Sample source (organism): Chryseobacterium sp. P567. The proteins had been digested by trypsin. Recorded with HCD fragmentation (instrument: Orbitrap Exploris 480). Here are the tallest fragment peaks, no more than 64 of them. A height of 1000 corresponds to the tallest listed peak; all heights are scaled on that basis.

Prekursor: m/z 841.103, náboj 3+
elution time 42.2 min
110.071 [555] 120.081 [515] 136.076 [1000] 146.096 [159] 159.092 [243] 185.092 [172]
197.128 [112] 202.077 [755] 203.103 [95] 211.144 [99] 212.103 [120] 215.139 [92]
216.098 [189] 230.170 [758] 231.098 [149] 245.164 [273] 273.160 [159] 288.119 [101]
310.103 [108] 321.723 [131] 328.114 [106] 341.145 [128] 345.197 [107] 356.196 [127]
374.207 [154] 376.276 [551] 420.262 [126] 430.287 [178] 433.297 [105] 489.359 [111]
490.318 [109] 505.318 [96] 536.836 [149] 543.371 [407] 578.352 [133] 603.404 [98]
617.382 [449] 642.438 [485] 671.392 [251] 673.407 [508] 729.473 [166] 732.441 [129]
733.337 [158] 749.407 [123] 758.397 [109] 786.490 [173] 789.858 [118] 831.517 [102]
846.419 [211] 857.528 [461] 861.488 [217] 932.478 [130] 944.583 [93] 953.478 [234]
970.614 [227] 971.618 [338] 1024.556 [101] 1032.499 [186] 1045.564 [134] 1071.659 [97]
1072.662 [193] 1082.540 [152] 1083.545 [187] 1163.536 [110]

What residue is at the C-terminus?
Lysine, written K.

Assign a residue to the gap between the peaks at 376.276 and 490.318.
Difference 114.042, in line with asparagine (N) (residue mass 114.043).

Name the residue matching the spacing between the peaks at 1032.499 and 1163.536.
Delta = 131.037; match: methionine (M) (residue mass 131.040).

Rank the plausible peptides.
[TMT6plex]-GGEEMIWMYHNLVEINK[TMT6plex]
Estimated probability: 0.99
Lower-ranked matches: -

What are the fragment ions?
136.076,imm(Y)
230.170,cleaved tag
110.071,imm(H)
376.276,y1
159.092,imm(W)
846.419,b6
1032.499,b7
733.337,b5
732.441,y4
1163.536,b8
490.318,y2
831.517,y5
603.404,y3
944.583,y6

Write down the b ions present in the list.
b5, b6, b7 and b8.

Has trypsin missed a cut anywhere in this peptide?
It has none.

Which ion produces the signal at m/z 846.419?
mz=846.419; ion=b6; description=the first 6 residues (GGEEMI), charge 1+

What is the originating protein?
histidine kinase (EU348_08015, A0A411DLB2, Chryseobacterium indologenes), residues 368 to 384.